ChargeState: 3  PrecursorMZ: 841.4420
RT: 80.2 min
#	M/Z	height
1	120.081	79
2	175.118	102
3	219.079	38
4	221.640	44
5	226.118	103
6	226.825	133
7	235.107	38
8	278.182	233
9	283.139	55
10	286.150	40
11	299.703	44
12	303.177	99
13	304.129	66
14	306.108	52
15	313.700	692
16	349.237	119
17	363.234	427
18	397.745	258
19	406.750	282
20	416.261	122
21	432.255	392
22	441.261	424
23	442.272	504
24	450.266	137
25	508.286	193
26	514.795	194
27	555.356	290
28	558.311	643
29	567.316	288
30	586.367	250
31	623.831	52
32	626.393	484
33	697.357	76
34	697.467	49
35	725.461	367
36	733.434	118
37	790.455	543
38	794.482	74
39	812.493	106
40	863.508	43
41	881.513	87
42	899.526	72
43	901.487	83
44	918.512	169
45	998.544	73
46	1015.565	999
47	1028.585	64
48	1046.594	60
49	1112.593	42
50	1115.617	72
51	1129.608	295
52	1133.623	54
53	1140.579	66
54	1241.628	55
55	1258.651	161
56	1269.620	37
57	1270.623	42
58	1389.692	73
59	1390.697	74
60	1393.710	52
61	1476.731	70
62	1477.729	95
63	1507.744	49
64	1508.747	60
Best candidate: [TMTpro]-HLAVSSFSMENPQGFGLLQR
Chance of being right: 99%
PTMs: a TMTpro tag on the N-terminus | Molecular formula: C106[13C]7H177N29[15N]2O32S | Share of listed intensity explained: 91% | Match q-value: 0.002 | Observed mass: 2521.304 Da
What each peak is: [(120.081, "imm. F"), (175.118, "y1"), (219.079, "internal SM"), (221.640, "b1²⁺"), (226.118, "internal PQ"), (235.107, "internal SF"), (278.182, "b2²⁺"), (283.139, "internal PQG"), (286.150, "y2-NH3"), (303.177, "y2"), (313.700, "b3²⁺"), (363.234, "b4²⁺"), (397.745, "b5-H2O²⁺"), (406.750, "b5²⁺"), (416.261, "y3"), (441.261, "b6-H2O²⁺"), (442.272, "b1"), (450.266, "b6²⁺"), (508.286, "y9²⁺"), (514.795, "b7-H2O²⁺"), (555.356, "b2"), (558.311, "b8-H2O²⁺"), (567.316, "b8²⁺"), (586.367, "y5"), (623.831, "b9-H2O²⁺"), (626.393, "b3"), (697.357, "b10²⁺"), (697.467, "a4"), (725.461, "b4"), (733.434, "y6"), (790.455, "y7"), (794.482, "b5-H2O"), (812.493, "b5"), (881.513, "b6-H2O"), (899.526, "b6"), (901.487, "y8-NH3"), (918.512, "y8"), (998.544, "y9-NH3"), (1015.565, "y9"), (1028.585, "b7-H2O"), (1046.594, "b7"), (1115.617, "b8-H2O"), (1129.608, "y10"), (1133.623, "b8"), (1241.628, "y11-NH3"), (1258.651, "y11"), (1389.692, "y12"), (1390.697, "y12 isotope"), (1393.710, "b10"), (1476.731, "y13"), (1477.729, "y13 isotope"), (1507.744, "b11"), (1508.747, "b11 isotope")]

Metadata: Protease used: trypsin. Source instrument: Orbitrap Fusion Lumos.